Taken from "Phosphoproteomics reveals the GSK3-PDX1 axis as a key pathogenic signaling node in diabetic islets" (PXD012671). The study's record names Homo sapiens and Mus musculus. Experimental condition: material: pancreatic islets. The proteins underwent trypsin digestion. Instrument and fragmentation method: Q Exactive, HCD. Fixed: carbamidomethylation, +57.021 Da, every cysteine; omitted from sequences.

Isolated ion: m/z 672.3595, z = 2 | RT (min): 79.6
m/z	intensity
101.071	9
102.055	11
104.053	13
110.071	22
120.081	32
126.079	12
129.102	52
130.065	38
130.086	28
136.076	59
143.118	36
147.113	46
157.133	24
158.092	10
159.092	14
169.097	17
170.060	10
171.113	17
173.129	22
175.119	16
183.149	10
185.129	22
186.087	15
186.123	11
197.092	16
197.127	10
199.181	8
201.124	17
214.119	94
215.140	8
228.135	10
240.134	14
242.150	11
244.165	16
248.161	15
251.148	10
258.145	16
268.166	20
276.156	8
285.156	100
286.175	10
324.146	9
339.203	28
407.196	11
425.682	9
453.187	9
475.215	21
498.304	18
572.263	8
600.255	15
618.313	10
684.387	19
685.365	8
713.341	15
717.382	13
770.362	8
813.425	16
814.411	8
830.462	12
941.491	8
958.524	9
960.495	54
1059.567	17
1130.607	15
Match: VNAVFEWHITK
ID confidence: 99%
Mods: none | Calculated monoisotopic mass: 1342.7034 Da | Precursor error: +0.8 ppm | Organism: Homo sapiens | Measured neutral mass: 1342.704 Da | Residues the ladder does not order: V1-N2, H8-I9
Explained peaks:
101.071	9	?
102.055	11	E immonium
104.053	13	?
110.071	22	H immonium
120.081	32	F immonium
126.079	12	?
129.102	52	y(1)-H2O
130.065	38	?
130.086	28	y(1)-NH3
136.076	59	?
143.118	36	int. AV-CO
147.113	46	y(1)
157.133	24	?
158.092	10	int. NA-CO
159.092	14	W immonium
169.097	17	?
170.060	10	?
171.113	17	int. AV
173.129	22	?
175.119	16	?
183.149	10	?
185.129	22	?
186.087	15	int. NA
186.123	11	a(2)
197.092	16	b(2)-NH3
197.127	10	int. IT-H2O
199.181	8	?
201.124	17	?
214.119	94	b(2)
215.140	8	int. IT
228.135	10	?
240.134	14	?
242.150	11	?
244.165	16	?
248.161	15	y(2)
251.148	10	?
258.145	16	?
268.166	20	?
276.156	8	?
285.156	100	b(3)
286.175	10	?
324.146	9	int. WH
339.203	28	?
407.196	11	?
425.682	9	?
453.187	9	int. EWH
475.215	21	?
498.304	18	y(4)
572.263	8	?
600.255	15	int. FEWH
618.313	10	?
684.387	19	y(5)
685.365	8	?
713.341	15	?
717.382	13	?
770.362	8	?
813.425	16	y(6)
814.411	8	?
830.462	12	?
941.491	8	?
958.524	9	?
960.495	54	y(7)
1059.567	17	y(8)
1130.607	15	y(9)